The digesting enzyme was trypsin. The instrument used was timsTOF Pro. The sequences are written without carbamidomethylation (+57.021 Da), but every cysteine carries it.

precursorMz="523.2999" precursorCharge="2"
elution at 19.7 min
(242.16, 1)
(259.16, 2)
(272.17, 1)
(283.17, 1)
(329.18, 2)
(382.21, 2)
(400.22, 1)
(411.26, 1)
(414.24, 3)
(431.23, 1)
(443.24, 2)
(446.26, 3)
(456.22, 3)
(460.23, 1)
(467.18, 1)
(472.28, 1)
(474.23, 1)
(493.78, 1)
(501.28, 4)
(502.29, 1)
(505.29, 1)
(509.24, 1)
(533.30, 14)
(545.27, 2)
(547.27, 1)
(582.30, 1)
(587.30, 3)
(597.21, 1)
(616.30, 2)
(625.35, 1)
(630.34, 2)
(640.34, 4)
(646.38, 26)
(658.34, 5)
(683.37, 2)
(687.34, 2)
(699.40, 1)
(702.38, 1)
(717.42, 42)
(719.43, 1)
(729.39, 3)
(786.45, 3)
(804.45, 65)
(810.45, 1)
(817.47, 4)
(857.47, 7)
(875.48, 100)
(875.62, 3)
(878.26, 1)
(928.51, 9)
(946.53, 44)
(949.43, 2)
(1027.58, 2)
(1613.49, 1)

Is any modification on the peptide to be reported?
None to report.

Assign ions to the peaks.
446.26,y4
533.30,y5
646.38,y6
717.42,y7
804.45,y8
875.48,y9
946.53,y10
329.18,b4
400.22,b5
699.40,y7-H2O
857.47,y9-H2O
928.51,y10-H2O
382.21,b5-H2O
810.45,b9-H2O

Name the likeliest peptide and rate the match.
VAASALSDIAK
Certainty: 99%